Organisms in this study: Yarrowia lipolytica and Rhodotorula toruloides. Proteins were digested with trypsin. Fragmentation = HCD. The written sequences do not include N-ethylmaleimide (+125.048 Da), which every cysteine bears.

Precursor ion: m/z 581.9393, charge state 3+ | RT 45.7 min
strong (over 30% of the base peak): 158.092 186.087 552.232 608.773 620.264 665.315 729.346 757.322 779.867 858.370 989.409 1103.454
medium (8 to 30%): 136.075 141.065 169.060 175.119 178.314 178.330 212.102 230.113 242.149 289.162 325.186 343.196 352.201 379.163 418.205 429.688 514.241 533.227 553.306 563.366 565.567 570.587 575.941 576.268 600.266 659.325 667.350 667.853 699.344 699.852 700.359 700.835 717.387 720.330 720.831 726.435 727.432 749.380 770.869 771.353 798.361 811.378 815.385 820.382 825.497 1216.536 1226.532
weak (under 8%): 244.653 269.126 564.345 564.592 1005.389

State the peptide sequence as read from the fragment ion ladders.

The 3+ precursor at m/z 581.9393 corresponds to a neutral mass of 1742.796 Da.

Reading the y ions from the C-terminus, with water plus a proton (19.018) as the start:
y1 175.119: +156.101 = R
y2 289.162: +114.043 = N
y3 418.205: +129.043 = E
y4 533.227: +115.022 = D
y5 620.264: +87.037 = S
y6 757.322: +137.058 = H
y7 858.370: +101.048 = T
y8 989.409: +131.039 = M
y9 1103.454: +114.045 = N
y10 1216.536: +113.082 = L/I
From the last y ion up to MH+: 527.27 = a gap that this step does not resolve

These steps get as far as {527.27}LNMTHSDENR, leaving the gaps open. Leu and Ile weigh the same, so both are written L.

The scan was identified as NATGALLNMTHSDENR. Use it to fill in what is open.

- NATGAL: calculated 527.270, observed 527.27
Its calculated mass is 1742.801 Da, and the precursor gives 1742.796.

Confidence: 0.99
What each peak is: a2 158.092, b2-NH3 169.060, y1 175.119, b2 186.087, internal ATG-H2O 212.102, internal ATG 230.113, internal GAL 242.149, b3-H2O 269.126, y2 289.162, internal TGAL 343.196, y6(2+) 379.163, y3 418.205, y7(2+) 429.688, y4 533.227, y9(2+) 552.232, precursor-H2O(3+) 575.941, precursor-NH3(3+) 576.268, y10(2+) 608.773, y5 620.264, y11(2+) 665.315, y12(2+) 700.835, y13-NH3(2+) 720.831, y13(2+) 729.346, y6 757.322, y14-H2O(2+) 770.869, y14-NH3(2+) 771.353, y14(2+) 779.867, y15(2+) 815.385, y7 858.370, y8 989.409, y9 1103.454, y10 1216.536